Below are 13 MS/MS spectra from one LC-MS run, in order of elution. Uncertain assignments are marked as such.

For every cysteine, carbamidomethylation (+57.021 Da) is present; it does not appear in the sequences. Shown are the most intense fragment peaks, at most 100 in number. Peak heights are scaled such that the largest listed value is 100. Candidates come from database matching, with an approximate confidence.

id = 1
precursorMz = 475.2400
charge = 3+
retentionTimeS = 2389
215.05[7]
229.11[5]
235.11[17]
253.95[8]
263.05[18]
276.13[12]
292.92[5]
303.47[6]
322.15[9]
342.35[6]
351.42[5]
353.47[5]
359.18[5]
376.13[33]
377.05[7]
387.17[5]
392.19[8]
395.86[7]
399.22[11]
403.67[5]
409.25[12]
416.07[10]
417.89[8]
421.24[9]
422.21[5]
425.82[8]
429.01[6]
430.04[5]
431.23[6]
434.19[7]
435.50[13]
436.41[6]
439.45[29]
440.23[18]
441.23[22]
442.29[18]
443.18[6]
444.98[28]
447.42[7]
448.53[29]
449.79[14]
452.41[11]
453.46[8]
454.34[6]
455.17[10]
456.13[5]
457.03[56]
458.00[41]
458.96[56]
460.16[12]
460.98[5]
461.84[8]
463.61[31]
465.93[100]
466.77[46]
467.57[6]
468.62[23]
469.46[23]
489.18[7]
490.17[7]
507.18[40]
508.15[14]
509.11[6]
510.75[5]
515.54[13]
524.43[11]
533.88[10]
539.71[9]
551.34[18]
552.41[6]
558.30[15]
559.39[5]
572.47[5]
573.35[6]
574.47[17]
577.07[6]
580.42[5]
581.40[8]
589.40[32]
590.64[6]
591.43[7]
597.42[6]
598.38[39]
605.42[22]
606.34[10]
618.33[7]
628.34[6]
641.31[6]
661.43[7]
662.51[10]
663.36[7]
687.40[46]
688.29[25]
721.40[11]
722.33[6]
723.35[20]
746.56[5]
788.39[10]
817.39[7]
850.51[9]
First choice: FKPLSEDVMSNR as its M+1 isotope
Match confidence: 99%
Could also be: none found
Modified residues: none
Bond coverage: 6 of 11
Measured neutral mass: 1422.698 Da (M+1 peak)
Peaks accounted for:
b2: 276.13
y3: 376.13
y3 isotope: 377.05
b7^2: 409.25
y7^2: 425.82
b8^2: 458.96
y4: 507.18
y4 isotope: 508.15
b9^2: 524.43
b5: 573.35
y10^2: 574.47
y6: 721.40
y6 isotope: 722.33
b7: 817.39
y7: 850.51

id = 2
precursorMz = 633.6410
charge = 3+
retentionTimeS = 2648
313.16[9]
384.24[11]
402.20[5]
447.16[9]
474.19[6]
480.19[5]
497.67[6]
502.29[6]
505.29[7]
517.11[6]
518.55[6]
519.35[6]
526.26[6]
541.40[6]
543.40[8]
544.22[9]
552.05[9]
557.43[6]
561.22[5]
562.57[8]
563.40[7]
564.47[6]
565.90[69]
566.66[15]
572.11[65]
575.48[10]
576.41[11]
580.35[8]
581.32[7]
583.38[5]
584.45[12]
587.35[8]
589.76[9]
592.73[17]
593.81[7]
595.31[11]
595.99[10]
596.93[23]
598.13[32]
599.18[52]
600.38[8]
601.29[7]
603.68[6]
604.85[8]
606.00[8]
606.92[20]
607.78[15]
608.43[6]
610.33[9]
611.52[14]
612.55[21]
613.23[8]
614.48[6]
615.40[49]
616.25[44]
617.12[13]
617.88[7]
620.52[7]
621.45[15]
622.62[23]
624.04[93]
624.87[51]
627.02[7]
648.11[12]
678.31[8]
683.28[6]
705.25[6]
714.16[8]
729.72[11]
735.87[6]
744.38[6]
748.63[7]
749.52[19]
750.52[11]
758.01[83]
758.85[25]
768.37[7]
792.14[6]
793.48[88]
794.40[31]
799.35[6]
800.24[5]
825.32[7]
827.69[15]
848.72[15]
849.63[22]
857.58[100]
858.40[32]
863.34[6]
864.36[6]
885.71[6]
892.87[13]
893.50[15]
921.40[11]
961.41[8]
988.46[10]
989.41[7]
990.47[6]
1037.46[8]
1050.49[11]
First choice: LAQAGYAVYGVDYEGHGK as its M+1 isotope
Match confidence: 99%
Could also be: none found
Modified residues: none
Bond coverage: 9 of 17
Measured neutral mass: 1897.901 Da (M+1 peak)
Peaks accounted for:
b3: 313.16
b4: 384.24
y16^3: 572.11
b12-H2O^2 or y17^3: 595.99
b12^2: 604.85
y11^2: 612.55
y12^2: 648.11
y13^2: 729.72
y14^2: 758.01
y15^2: 793.48
y16^2: 857.58
y17^2: 892.87
y9: 961.41

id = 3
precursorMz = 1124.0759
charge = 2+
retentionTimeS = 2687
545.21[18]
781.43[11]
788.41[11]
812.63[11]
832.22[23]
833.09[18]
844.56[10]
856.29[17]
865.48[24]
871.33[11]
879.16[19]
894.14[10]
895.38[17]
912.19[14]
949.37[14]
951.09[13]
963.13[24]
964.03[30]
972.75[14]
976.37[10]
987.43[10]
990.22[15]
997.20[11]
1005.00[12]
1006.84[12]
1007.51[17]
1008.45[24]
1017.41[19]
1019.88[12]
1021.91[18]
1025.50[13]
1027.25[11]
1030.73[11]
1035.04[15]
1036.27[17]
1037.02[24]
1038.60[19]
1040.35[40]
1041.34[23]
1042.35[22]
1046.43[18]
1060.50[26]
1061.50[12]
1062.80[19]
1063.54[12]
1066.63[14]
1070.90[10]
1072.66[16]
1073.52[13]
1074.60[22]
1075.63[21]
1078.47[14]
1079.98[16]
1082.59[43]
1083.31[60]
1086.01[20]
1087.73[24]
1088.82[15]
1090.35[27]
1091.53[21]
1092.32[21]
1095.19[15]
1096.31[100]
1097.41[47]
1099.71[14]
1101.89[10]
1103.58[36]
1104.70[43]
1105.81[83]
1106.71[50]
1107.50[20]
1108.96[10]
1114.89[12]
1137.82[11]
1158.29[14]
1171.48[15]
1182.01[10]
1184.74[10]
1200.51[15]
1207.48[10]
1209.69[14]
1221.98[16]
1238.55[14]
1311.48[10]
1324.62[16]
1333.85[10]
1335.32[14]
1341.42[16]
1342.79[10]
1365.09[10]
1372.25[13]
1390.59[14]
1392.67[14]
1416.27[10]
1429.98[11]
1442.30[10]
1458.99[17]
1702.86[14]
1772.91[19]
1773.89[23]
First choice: YASPVPAHVDHTAILEAPETK as its M+1 isotope
Match confidence: 35%
Could also be: none found
Measured neutral mass: 2246.137 Da (M+1 peak)
Peaks accounted for:
y5: 545.21
y18^2: 963.13
y10: 1072.66
y10 isotope: 1073.52
p-H2O^2: 1114.89
y11: 1209.69
y12: 1324.62
b17: 1772.91
b17 isotope: 1773.89

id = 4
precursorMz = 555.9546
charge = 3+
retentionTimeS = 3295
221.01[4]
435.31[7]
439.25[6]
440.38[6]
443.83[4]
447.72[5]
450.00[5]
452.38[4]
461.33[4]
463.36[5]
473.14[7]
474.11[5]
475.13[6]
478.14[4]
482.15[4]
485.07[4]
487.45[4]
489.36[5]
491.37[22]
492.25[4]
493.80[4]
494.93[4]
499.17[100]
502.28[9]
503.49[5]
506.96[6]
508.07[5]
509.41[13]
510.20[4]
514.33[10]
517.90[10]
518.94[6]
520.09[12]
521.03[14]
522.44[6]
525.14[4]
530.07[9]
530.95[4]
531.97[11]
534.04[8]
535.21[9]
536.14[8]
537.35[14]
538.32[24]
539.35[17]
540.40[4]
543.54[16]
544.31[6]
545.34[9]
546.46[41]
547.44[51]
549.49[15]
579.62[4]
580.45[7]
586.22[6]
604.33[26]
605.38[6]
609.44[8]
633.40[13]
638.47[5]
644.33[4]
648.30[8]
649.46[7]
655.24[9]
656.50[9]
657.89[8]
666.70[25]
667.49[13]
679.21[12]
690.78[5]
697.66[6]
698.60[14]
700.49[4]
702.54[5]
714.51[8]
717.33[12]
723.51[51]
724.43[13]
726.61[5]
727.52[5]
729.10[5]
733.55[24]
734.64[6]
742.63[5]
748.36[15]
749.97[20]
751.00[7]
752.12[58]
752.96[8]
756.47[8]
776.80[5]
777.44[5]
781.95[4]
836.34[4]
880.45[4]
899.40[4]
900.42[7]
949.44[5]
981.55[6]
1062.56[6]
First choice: YGLN(+0.98)HVTYLIEQSK
Match confidence: 98%
Could also be: none found
Modified residues: deamidation on N4
Mass error: +0.6 ppm
Bond coverage: 9 of 13
Measured neutral mass: 1664.842 Da
Peaks accounted for:
b2: 221.01
y4 or y8^2: 491.37
b9^2 or y9-H2O^2: 531.97
b5: 586.22
y5: 604.33
y5 isotope: 605.38
y10^2: 609.44
y11^2: 666.70
y12-H2O^2: 714.51
y6: 717.33
y12^2: 723.51
y13^2: 752.12
y7: 880.45
b8: 949.44
y8: 981.55
b9: 1062.56

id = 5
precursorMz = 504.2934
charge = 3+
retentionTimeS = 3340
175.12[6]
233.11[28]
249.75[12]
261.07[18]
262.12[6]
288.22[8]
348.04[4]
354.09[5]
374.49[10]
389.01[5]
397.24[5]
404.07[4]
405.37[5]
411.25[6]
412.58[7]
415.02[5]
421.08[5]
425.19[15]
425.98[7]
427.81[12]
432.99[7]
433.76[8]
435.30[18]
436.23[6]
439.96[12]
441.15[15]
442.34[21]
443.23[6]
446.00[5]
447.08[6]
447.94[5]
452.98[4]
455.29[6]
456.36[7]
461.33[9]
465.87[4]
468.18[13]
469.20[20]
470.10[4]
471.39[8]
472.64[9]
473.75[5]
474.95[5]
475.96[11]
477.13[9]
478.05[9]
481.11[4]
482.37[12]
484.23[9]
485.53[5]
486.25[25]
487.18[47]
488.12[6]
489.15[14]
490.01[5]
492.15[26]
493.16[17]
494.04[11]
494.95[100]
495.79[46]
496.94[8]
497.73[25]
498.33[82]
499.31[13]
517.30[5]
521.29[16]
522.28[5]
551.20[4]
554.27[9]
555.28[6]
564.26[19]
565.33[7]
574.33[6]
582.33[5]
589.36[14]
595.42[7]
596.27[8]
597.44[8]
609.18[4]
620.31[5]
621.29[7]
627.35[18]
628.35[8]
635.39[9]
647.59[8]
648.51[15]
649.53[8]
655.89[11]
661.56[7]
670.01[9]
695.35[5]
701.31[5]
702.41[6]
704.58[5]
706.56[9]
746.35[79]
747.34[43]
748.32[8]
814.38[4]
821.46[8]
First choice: SKTPLENLEPILR as its M+1 isotope
Match confidence: 99%
Could also be: none found
Modified residues: none
Bond coverage: 6 of 12
Measured neutral mass: 1509.858 Da (M+1 peak)
Peaks accounted for:
y1: 175.12
y2: 288.22
y7^2: 427.81
b8^2: 442.34
y4: 498.33
y4 isotope: 499.31
y10^2: 597.44
y5: 627.35
y5 isotope: 628.35

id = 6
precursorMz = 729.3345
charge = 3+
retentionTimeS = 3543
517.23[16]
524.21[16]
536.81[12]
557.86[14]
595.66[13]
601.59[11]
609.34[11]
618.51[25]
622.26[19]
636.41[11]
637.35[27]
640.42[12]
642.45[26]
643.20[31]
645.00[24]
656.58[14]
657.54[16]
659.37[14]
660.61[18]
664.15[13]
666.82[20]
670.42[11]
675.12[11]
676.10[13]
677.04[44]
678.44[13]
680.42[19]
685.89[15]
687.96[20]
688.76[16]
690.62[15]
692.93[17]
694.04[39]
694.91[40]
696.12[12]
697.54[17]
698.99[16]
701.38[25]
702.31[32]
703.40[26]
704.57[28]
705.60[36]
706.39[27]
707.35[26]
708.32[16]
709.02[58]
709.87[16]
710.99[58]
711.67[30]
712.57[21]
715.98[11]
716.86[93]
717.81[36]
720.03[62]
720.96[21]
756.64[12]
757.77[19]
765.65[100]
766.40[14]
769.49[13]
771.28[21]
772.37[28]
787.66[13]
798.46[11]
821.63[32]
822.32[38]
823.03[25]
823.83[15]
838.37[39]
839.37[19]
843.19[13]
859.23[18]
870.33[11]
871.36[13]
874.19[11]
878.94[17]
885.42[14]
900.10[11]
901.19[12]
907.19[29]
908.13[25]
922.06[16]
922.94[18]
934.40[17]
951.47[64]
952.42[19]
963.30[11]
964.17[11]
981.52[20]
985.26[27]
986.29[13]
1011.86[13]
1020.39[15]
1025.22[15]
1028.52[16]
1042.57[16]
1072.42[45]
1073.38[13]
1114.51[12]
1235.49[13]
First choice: HSEIEELLYSDVENDEHK
Match confidence: 99%
Could also be: none found
Modified residues: none
Mass error: +0.3 ppm
Bond coverage: 9 of 17
Measured neutral mass: 2184.982 Da
Termini: one end was not made by the enzyme
Peaks accounted for:
y9^2: 536.81
b9^2: 557.86
y10^2: 618.51
y6: 771.28
b7: 838.37
b7 isotope: 839.37
y7: 870.33
b8: 951.47
b8 isotope: 952.42
y16^2: 981.52
y8: 985.26
y8 isotope: 986.29
b17^2: 1020.39
y17^2: 1025.22
y9: 1072.42
y9 isotope: 1073.38
b9: 1114.51
y10: 1235.49

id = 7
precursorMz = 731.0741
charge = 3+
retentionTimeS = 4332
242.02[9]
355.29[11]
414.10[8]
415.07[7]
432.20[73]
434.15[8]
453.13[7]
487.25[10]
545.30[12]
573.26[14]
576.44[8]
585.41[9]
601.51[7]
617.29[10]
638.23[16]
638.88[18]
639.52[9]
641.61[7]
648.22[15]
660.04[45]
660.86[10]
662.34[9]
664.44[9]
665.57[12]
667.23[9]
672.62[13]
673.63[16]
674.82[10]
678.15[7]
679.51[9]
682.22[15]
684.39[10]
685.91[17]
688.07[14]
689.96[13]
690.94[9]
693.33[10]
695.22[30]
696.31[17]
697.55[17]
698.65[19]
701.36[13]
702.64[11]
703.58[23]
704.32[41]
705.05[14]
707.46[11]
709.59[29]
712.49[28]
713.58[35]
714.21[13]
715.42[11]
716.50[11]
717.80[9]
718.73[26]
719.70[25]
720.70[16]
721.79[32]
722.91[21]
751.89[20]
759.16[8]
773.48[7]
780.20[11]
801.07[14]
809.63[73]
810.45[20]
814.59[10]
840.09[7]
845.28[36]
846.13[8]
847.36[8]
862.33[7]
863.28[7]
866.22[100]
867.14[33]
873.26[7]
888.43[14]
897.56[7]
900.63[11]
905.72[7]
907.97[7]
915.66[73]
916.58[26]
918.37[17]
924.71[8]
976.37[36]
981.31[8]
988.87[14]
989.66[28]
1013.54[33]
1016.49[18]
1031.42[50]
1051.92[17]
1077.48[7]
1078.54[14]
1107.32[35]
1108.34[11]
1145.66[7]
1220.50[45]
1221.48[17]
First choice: VNM(+15.99)VLDNLPLVVPVQRPDR as its M+1 isotope
Match confidence: 75%
Could also be: none found
Measured neutral mass: 2190.200 Da (M+1 peak)
Peaks accounted for:
y7^2: 434.15
b5: 573.26
y17^3: 660.04
b12^2: 662.34
y12^2: 695.22
y14^2: 809.63
y15^2: 866.22
b8-H2O: 897.56
y16^2: 915.66

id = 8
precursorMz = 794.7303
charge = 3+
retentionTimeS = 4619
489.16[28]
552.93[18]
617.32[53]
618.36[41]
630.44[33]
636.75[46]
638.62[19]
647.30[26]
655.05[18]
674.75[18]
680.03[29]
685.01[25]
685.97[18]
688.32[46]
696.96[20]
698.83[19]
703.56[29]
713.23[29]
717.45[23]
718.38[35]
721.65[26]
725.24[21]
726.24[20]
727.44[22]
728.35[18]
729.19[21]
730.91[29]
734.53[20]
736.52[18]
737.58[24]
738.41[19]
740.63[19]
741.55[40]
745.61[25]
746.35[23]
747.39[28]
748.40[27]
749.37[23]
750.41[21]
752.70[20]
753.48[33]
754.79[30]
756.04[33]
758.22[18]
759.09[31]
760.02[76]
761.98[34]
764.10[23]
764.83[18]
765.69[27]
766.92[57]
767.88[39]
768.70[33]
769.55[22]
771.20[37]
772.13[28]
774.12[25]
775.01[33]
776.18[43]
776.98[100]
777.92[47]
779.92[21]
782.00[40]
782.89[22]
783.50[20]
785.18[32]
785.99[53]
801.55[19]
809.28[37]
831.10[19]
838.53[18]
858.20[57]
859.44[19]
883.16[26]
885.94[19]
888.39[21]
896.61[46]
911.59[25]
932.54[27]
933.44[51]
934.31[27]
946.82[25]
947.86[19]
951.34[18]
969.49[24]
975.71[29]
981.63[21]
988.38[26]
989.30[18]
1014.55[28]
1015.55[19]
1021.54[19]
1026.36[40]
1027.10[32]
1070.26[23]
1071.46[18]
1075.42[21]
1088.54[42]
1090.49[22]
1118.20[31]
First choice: VTEPGQYTLVFANCLAGAGGDLK as its M+1 isotope
Match confidence: 99%
Could also be: none found
Modified residues: only the fixed ones
Bond coverage: 12 of 22
Measured neutral mass: 2381.169 Da (M+1 peak)
Peaks accounted for:
y5: 489.16
y7: 617.32
y13^2: 647.30
y8: 688.32
y14^2: 696.96
y15^2: 753.48
y9: 801.55
b16^2: 883.16
b17^2: 911.59
b19^2: 975.71
y20^2: 1026.36
y11: 1075.42
b10: 1088.54
b22^2: 1118.20

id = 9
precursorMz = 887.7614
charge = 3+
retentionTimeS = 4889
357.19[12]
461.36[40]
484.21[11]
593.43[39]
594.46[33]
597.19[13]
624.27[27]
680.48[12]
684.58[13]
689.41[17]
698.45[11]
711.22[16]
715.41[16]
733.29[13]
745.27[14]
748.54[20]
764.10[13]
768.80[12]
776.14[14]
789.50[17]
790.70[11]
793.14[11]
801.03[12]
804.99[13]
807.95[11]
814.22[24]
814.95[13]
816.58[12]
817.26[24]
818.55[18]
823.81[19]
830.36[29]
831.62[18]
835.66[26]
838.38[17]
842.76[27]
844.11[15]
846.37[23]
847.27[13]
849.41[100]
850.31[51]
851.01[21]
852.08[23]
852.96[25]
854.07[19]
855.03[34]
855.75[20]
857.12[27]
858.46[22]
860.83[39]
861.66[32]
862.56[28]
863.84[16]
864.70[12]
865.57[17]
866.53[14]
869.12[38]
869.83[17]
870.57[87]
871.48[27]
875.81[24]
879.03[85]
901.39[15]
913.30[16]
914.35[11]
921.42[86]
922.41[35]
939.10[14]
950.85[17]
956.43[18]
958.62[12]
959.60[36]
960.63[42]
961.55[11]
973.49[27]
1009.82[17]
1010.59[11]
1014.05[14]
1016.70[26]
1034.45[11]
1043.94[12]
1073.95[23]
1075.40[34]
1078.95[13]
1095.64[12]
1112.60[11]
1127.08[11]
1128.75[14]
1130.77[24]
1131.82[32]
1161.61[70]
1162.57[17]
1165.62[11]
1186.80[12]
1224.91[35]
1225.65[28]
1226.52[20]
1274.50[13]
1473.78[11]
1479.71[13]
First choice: TSLVNSIATGGYSEDMIPTVGFNMR as its M+1 isotope
Match confidence: 90%
Could also be: none found
Modified residues: none
Bond coverage: 7 of 24
Measured neutral mass: 2660.262 Da (M+1 peak)
Peaks accounted for:
y8^2: 461.36
y5: 624.27
b7: 715.41
b15^2: 748.54
y14^2: 830.36
b17^2: 870.57
y8: 921.42
y8 isotope: 922.41
b19-H2O^2: 960.63
y18^2 or a11: 973.49
y9: 1034.45
y21^2: 1130.77
y10: 1165.62

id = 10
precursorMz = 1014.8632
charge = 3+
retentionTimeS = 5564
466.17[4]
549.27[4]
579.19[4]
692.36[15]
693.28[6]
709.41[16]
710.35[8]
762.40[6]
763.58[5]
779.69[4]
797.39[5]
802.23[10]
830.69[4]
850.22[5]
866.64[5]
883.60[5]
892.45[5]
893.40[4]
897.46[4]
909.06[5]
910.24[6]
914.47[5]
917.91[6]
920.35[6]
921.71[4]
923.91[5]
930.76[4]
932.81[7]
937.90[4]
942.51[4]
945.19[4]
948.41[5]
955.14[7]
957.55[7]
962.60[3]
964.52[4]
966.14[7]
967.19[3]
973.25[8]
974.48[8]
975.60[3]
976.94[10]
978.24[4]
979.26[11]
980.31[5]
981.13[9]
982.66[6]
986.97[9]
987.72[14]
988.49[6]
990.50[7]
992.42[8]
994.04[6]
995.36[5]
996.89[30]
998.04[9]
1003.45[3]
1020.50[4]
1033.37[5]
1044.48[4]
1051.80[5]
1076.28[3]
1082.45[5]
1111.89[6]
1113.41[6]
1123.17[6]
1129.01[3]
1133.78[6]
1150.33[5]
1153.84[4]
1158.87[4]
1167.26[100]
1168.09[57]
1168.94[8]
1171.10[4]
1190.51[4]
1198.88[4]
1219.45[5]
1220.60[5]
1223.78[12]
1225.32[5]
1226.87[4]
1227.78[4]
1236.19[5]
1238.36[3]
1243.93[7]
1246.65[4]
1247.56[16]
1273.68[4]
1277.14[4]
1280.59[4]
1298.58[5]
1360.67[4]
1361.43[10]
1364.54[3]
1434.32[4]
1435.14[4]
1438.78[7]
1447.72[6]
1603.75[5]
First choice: ALANLIIPPSTVTFPDDQEAWNVQVFR as its M+1 isotope
Match confidence: 90%
Could also be: none found
Modified residues: none
Bond coverage: 7 of 26
Measured neutral mass: 3041.568 Da (M+1 peak)
Peaks accounted for:
y4: 549.27
b7-NH3: 692.36
b7-NH3 isotope: 693.28
b7: 709.41
b7 isotope: 710.35
y6: 762.40
y13^2: 802.23
y7: 948.41
b10: 990.50
y20^2: 1167.26
y21^2: 1223.78
b23^2: 1247.56
b14: 1438.78
y13: 1603.75

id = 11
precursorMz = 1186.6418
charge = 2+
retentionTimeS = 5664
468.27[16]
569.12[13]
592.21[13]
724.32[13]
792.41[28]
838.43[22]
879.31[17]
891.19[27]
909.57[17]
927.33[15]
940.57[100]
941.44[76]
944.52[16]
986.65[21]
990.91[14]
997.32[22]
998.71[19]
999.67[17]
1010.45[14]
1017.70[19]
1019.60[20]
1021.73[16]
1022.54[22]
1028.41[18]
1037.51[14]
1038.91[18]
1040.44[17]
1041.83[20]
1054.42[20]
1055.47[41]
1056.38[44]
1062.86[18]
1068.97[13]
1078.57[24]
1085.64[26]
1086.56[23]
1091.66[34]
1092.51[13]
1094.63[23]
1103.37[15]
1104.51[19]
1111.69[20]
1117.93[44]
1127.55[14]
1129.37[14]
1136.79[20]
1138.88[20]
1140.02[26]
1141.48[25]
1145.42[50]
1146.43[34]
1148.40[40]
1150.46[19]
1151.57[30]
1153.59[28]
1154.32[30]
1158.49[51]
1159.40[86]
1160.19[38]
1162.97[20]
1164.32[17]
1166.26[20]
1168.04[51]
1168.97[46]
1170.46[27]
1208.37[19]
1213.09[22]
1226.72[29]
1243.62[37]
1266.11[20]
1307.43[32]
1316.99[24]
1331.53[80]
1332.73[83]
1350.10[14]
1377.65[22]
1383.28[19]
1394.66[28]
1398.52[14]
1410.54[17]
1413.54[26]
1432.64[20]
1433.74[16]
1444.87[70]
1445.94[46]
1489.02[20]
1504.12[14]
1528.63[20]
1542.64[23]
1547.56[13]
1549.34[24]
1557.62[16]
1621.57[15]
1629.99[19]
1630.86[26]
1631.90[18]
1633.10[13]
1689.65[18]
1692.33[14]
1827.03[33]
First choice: EAVLQTVSVIFEDPGVQDLLAK as its M+1 isotope
Match confidence: 80%
Could also be: none found
Measured neutral mass: 2371.269 Da (M+1 peak)
Peaks accounted for:
b7-NH3: 724.32
b9-H2O: 909.57
b9: 927.33
y9: 940.57
y9 isotope: 941.44
b10-H2O: 1022.54
y10-H2O: 1037.51
b10: 1040.44
y10: 1055.47
y12: 1331.53
y13: 1444.87
y13 isotope: 1445.94
b14: 1528.63
y15: 1630.86
y15 isotope: 1631.90

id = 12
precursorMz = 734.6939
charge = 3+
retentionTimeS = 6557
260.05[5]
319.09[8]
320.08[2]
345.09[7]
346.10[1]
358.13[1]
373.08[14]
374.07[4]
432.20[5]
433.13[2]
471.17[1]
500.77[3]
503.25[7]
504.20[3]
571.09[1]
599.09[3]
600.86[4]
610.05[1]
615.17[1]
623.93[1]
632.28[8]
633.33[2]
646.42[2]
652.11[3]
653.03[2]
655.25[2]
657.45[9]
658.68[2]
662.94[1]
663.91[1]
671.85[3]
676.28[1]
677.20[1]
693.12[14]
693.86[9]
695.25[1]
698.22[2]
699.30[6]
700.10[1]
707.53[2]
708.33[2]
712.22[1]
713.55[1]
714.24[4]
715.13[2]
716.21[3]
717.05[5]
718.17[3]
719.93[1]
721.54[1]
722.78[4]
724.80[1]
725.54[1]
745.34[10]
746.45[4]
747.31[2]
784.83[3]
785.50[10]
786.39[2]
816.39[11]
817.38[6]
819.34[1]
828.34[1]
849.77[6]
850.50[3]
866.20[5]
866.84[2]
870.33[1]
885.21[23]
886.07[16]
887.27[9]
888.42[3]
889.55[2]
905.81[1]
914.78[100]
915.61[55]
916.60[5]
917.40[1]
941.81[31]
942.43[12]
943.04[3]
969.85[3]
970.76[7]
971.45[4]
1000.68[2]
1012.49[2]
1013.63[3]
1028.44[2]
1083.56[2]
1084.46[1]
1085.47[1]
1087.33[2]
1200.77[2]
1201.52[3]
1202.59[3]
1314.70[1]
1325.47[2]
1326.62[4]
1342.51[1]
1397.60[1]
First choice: VSWEKIAGELSLEEGAPSSN(+0.98)P as its M+1 isotope
Match confidence: 45%
Could also be: VSWEKIAGELSLEEGAPSSNP as its M+2 isotope - 20%; DCPARSVTLPPM(+15.99)ARSGGSPTK as its M+1 isotope - 15%
Measured neutral mass: 2201.060 Da (M+1 peak)
Peaks accounted for, taking the likeliest candidate:
b3: 373.08
b3 isotope: 374.07
b9^2: 500.77
b11^2: 600.86
b12^2: 657.45
y18^2: 914.78
b18^2: 942.43
y12: 1201.52

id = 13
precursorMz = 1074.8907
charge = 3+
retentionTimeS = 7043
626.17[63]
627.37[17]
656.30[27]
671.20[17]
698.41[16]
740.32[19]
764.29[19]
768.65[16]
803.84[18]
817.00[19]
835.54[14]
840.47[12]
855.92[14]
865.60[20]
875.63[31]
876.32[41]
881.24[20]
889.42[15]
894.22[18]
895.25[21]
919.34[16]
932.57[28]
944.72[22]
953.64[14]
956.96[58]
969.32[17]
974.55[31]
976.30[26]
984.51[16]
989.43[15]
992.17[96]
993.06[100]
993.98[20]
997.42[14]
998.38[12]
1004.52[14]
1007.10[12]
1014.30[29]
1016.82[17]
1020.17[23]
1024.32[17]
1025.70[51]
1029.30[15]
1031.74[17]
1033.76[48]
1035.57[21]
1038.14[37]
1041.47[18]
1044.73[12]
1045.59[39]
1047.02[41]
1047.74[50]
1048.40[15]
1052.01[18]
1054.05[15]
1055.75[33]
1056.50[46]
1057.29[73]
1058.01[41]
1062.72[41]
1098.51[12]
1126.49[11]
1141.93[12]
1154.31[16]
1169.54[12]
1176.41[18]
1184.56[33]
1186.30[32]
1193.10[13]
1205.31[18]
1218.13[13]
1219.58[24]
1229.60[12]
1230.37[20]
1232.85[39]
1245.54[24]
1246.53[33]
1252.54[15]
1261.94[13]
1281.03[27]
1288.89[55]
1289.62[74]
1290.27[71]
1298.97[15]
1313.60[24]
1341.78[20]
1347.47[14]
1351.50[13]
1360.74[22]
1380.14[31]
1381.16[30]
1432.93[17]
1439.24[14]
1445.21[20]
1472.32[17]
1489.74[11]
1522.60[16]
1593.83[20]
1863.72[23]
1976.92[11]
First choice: ELLFCTPGALQYLSGVILFEETLYQSTK as its M+2 isotope
Match confidence: 75%
Could also be: ELLFCTPGALQ(+0.98)YLSGVILFEETLYQSTK as its M+1 isotope - 10%
Measured neutral mass: 3221.650 Da (M+2 peak)
Peaks accounted for, taking the likeliest candidate:
y5: 626.17
b6: 764.29
b15-H2O^2: 817.00
y7: 840.47
b16^2: 875.63
y8: 969.32
b9: 989.43
y9: 1098.51
b20^2: 1126.49
y22^2: 1229.60
b22-H2O^2: 1232.85
y10: 1245.54
b24^2: 1380.14
y26^2 or b13-NH3: 1489.74
b14: 1593.83

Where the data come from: The digestion used trypsin. Fragmentation used: CID. The fragment scans are low resolution (about ±0.5 m/z).